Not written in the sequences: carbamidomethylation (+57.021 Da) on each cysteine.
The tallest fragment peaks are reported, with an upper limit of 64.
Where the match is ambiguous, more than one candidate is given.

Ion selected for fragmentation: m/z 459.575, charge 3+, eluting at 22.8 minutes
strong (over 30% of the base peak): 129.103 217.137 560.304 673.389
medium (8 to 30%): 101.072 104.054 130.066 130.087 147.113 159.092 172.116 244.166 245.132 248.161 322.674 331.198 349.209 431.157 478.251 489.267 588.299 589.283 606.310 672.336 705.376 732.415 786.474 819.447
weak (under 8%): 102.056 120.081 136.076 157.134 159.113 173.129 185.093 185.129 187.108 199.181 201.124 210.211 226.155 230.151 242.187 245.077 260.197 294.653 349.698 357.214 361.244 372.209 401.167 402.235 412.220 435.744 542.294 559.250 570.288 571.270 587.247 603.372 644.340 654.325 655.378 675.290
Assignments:
mz,ion
101.072,Q immonium
102.056,E immonium
129.103,y1-H2O
130.087,y1-NH3
147.113,y1
159.092,W immonium
230.151,y2-H2O
242.187,b2
248.161,y2
294.653,y5-H2O^2
331.198,y3-H2O
349.209,y3
357.214,b3
431.157,int(DEW)
478.251,y4
559.250,int(KDEW)
588.299,y5-H2O
589.283,y5-NH3
606.310,y5
644.340,a5
654.325,b5-H2O
672.336,b5
705.376,y6
Best hit: LKDEWVQETTK (confident, 99%)
PTMs: none
Elemental formula: C61H97N15O21
Calculated mass: 1375.6983 Da
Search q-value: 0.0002
Protein: Vinculin (LOC116293823, A0A6P8HPZ5)
Measured neutral mass: 1375.703 Da
Stretches of unproven order: L1-K2, E4-W5

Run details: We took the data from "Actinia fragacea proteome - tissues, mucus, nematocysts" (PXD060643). The sample is from Actinia fragacea. Conditions of this sample: extract: SDT buffer protein extract, trypsin digest. Proteins were subjected to digestion with trypsin. Spectra were acquired by HCD fragmentation; the instrument was Q Exactive HF.